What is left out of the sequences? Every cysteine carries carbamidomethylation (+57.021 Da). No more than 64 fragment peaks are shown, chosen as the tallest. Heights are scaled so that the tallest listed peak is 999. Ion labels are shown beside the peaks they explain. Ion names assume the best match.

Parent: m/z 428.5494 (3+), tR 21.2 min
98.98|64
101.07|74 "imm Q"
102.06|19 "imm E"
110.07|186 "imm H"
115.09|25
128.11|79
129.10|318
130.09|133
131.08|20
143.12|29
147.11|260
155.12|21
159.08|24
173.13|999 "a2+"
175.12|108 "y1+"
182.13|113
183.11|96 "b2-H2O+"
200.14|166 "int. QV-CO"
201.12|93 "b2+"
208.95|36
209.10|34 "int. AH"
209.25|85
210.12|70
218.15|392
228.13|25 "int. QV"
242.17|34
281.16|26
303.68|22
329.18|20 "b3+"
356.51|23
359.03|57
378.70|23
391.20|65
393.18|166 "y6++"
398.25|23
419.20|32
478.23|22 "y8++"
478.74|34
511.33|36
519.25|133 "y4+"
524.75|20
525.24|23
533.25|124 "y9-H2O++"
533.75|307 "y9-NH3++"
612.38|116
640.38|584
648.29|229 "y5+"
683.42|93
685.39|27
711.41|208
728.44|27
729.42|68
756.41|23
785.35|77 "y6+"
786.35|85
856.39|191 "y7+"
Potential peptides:
1. SIQVAHEQSER [almost certain]
Modifications: none | Calculated mass: 1282.6266 Da | Precursor error: -0.2 ppm | Explained intensity: 48% | Backbone bonds with an ion: 7 of 10 | Order not fixed by the main ion series: S1-I2, Q8-E10

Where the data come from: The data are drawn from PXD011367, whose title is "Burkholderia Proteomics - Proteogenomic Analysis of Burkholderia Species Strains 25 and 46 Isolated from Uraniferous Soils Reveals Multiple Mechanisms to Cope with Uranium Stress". Sample origin: Burkholderia sp. H5.7(2011). Experimental condition: strain: SRS-46; genome: SAMN08567954; material: cells; treatment: uranyl nitrate; dose: 1000 µM uranium; time: 1 day; medium: 4 M medium with 0.04% yeast extract. Proteolytic enzyme: trypsin. Instrument = Q Exactive.